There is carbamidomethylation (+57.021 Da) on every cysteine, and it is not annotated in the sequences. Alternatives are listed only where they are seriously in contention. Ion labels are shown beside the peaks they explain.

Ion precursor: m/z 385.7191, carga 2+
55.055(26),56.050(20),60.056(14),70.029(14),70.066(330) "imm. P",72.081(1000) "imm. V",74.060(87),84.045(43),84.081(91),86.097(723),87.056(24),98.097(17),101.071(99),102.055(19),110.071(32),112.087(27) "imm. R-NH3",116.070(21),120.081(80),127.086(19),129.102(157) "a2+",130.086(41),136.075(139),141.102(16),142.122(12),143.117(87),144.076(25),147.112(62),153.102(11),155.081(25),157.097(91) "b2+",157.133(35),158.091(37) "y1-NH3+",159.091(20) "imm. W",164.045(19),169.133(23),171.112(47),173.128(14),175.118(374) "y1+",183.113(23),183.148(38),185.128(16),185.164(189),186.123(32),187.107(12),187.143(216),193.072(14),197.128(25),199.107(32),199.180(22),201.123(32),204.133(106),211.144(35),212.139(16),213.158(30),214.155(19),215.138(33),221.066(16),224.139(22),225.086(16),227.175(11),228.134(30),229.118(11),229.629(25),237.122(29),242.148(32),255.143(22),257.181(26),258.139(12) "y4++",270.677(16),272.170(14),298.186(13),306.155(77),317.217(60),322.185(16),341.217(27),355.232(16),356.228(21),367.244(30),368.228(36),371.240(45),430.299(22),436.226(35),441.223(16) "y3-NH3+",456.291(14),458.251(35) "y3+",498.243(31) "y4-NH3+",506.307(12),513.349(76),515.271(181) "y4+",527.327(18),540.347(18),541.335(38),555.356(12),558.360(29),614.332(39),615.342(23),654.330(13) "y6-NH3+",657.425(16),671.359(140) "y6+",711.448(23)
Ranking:
#1 VGVGPWR 0.99
Elemental formula: C36H55N11O8
Monoisotopic mass: 769.4235 Da
Precursor error: +0.2 ppm
Bond coverage: 5 of 6
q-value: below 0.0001
Taxon: Phaeodactylum tricornutum
Residues the ladder does not order: P5-W6
Probable second peptide in the scan: LVQLIGK, charge 2, m/z 385.76; its peaks: y1+ at 147.11 | y2+ at 204.13 | b2+ at 213.16 | y3+ at 317.22 | b3+ at 341.22 | y4+ at 430.30 | y5+ at 558.36 | y6+ at 657.43

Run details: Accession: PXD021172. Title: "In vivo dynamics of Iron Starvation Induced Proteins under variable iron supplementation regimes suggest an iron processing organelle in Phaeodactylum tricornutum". The sample was sourced from Phaeodactylum tricornutum. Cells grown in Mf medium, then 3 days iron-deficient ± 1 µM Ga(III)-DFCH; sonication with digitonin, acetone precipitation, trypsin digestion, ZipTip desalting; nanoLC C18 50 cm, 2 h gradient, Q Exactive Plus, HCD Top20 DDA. The sample: material: cells. Peptides were produced with trypsin as the protease. These spectra were measured on Q Exactive Plus.